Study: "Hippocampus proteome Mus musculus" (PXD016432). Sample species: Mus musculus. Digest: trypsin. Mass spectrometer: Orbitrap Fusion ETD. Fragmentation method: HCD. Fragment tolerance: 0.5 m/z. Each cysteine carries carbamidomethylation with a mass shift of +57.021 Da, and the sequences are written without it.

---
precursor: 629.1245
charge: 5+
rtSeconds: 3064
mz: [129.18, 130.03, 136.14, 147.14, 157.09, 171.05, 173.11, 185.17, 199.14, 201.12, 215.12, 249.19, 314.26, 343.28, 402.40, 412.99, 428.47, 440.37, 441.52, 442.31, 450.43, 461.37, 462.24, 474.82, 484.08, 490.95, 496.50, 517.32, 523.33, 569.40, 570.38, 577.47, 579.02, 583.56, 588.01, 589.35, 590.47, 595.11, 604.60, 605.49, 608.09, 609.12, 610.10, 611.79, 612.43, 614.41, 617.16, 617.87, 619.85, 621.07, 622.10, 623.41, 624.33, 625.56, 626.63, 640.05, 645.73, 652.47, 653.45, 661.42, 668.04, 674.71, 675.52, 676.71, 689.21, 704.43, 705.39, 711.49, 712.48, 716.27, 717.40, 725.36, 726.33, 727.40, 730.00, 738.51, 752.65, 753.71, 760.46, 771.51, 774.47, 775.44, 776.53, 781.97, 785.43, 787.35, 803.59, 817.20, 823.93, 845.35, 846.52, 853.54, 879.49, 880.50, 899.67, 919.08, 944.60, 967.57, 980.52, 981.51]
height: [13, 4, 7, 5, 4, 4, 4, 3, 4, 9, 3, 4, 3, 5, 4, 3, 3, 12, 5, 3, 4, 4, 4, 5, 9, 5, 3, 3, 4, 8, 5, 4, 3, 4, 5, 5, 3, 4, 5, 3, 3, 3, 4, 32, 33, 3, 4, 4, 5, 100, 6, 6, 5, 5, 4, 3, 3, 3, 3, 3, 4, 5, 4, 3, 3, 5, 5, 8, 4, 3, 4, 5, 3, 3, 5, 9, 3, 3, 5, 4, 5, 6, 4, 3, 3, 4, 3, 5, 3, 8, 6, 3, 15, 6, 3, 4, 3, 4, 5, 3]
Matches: not identified
Measured neutral mass: 3140.586 Da